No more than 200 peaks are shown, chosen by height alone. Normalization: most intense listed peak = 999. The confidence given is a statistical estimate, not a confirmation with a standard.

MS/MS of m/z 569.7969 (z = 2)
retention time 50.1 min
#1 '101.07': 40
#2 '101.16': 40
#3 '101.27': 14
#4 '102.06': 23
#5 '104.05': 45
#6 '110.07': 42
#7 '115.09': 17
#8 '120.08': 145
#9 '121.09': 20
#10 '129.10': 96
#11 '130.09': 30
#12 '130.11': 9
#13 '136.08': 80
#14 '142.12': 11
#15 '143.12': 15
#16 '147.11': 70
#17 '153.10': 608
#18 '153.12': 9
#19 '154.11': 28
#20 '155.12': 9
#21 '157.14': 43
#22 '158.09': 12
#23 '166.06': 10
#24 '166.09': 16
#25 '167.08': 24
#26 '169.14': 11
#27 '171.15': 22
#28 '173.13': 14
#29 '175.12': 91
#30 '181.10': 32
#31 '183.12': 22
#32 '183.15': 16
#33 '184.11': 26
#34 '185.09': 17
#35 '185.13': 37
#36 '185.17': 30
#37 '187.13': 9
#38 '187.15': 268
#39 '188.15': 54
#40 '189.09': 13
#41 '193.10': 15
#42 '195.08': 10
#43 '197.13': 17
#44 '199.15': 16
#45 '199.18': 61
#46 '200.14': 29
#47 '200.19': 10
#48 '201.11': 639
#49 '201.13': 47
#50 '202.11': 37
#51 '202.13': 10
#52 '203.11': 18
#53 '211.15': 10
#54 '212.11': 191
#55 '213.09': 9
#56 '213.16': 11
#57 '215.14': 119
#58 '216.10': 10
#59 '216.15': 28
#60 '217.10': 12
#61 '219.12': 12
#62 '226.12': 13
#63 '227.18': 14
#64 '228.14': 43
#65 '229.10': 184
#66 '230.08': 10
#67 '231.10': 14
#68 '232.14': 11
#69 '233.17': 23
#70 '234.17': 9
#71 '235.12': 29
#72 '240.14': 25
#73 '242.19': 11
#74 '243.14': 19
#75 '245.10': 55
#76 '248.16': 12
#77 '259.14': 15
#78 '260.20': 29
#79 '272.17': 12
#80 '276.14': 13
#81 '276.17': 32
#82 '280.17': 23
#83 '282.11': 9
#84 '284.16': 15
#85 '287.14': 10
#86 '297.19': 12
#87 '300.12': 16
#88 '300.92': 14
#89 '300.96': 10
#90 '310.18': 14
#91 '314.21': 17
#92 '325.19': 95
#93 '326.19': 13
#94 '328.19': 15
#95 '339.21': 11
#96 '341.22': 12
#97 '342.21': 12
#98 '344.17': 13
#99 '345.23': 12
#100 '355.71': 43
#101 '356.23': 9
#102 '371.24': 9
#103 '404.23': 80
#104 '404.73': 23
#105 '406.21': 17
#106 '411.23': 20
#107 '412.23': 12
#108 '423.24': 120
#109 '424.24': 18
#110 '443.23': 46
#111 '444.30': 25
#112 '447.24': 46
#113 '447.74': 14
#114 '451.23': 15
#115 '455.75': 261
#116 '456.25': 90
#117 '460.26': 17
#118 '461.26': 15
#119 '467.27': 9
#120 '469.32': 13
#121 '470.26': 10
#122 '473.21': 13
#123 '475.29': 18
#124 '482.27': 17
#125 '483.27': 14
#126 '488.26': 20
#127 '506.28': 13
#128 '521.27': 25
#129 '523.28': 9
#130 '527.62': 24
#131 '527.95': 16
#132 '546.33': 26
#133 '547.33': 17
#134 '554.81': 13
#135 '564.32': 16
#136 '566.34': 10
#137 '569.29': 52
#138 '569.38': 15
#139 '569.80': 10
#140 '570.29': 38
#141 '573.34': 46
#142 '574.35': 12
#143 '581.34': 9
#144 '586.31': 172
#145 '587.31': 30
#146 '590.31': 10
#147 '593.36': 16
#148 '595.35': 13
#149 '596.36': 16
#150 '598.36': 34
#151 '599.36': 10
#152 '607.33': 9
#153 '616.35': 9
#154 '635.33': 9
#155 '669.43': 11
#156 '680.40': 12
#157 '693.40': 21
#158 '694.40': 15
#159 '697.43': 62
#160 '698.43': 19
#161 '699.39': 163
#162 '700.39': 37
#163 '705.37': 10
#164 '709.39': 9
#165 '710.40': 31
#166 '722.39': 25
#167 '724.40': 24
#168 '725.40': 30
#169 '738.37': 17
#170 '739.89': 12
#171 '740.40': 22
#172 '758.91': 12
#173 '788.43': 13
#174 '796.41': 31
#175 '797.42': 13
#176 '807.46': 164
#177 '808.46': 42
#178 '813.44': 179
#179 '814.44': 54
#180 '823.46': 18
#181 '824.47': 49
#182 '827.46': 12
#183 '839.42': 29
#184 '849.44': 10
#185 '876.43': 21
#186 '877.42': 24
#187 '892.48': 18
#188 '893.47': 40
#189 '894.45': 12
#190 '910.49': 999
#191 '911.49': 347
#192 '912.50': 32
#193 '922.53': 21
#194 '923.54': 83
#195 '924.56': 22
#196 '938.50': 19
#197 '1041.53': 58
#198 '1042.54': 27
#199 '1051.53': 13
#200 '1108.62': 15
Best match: PMPNLYFTR
Probability correct: 0.99
Competing matches: none close
Modifications: none | Chemical formula: C53H79N13O13S | Theoretical neutral mass: 1137.5641 Da | Precursor mass error: +13.3 ppm | Share of listed intensity explained: 51% | Bond coverage: 8 of 8 | Specificity: one end was not made by the enzyme
Fragment assignments: imm M at 104.05, imm F at 120.08, imm F iso1 at 121.09, imm Y at 136.08, y1-NH3 at 158.09, y1 at 175.12, int. PN-CO at 184.11, int. NL-CO at 200.14, a2 at 201.11, a2 iso1 at 202.11, int. PN at 212.11, int. NL at 228.14, b2 at 229.10, y2-NH3 at 259.14, y2 at 276.17, int. PNL at 325.19, y3-NH3 at 406.21, y3 at 423.24, y3 iso1 at 424.24, y7-NH3^2 at 447.24, y7-NH3^2 iso1 at 447.74, y7^2 at 455.75, y7^2 iso1 at 456.25, int. PNLY at 488.26, y8^2 at 521.27, y4 at 586.31, y4 iso1 at 587.31, int. PNLYF at 635.33, y5 at 699.39, y5 iso1 at 700.39, y6-NH3 at 796.41, y6-NH3 iso1 at 797.42, y6 at 813.44, y6 iso1 at 814.44, y7-H2O at 892.48, y7-NH3 at 893.47, y7 at 910.49, y7 iso1 at 911.49, y7 iso2 at 912.50, y8 at 1041.53, y8 iso1 at 1042.54

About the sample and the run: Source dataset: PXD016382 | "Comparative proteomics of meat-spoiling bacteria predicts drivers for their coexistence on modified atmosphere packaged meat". The sample: material: bacterial cells; medium: meat simulation medium; time: exponential growth phase. The digest was prepared with trypsin. Mass spectrometer Q Exactive HF-X, fragmentation HCD.